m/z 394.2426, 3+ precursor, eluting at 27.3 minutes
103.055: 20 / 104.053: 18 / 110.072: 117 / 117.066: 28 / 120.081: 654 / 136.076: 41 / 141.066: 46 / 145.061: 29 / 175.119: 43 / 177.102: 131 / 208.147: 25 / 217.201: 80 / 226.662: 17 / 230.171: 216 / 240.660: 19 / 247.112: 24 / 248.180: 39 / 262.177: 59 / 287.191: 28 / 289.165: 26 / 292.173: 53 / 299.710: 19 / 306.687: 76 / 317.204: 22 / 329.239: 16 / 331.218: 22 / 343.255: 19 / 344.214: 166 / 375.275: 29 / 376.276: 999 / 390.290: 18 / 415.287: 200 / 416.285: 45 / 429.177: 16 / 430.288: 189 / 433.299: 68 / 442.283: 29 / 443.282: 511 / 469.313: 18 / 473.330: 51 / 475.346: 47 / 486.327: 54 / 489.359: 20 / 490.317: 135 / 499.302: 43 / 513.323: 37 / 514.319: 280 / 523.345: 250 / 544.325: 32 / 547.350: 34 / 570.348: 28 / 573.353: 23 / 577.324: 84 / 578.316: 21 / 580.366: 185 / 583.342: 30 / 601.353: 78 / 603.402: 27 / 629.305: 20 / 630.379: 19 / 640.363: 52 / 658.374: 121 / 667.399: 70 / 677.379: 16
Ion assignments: 376.276 [y1], 523.345 [y2], 262.177 [y2++], 580.366 [y3], 667.399 [y4], 287.191 [b1], 344.214 [b2], 443.282 [b3], 514.319 [b4], 601.353 [b5], 658.374 [b6], 583.342 [b5-H2O], 640.363 [b6-H2O], 415.287 [a3], 486.327 [a4], 573.353 [a5], 630.379 [a6], 117.066 [internal SG-CO], 145.061 [internal SG], 120.081 [immonium F], 230.171 [cleaved tag]
ID: [+229.1629]-GGVASGFK[+229.1629] (confident, 99%)
Modifications: a TMT 6/10/11-plex tag on the N-terminus and a TMT 6/10/11-plex tag on K8
Error: +3.6 ppm
Cleavages seen: 7 of 7
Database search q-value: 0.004
Observed mass: 1179.706 Da
Order not fixed by the main ion series: none

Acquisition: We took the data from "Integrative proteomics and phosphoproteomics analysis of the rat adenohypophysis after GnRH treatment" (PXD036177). The biological source of the sample is Rattus norvegicus. Recorded for this sample: material: adenohypophysis; multiplexed conditions: negative control and GnRH (gonadorelin) treated. For digestion, trypsin was used. The peptide ions were fragmented by HCD; the mass spectrometer was Q Exactive HF.